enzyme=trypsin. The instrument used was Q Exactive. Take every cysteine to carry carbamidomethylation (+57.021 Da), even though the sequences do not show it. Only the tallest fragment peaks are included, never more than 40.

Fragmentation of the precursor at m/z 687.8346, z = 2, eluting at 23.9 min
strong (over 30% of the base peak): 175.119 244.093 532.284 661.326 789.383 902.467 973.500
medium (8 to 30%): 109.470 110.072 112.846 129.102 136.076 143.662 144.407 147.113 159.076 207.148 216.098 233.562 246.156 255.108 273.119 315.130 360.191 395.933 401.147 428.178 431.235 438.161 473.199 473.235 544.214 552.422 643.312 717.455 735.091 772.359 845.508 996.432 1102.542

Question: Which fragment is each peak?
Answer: y1 +R = 175.119, y2 +A = 246.156, y5 +GGA = 431.235, y6 +T = 532.284, y7 +E = 661.326, y8 +Q = 789.383, y9 +L = 902.467, y10 +A = 973.500, y11 +E = 1102.542, b2 +GT = 159.076, b3 +N = 273.119, b5 +EA = 473.199, y7-H2O = 643.312, y8-NH3 = 772.359, b3-H2O = 255.108, int(TN) = 216.098, int(NE) = 244.093, int(NEA) = 315.130

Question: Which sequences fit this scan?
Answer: GTNEALQETGGAAR
Confidence in the match: almost certain, 99%
Alternatives: nothing close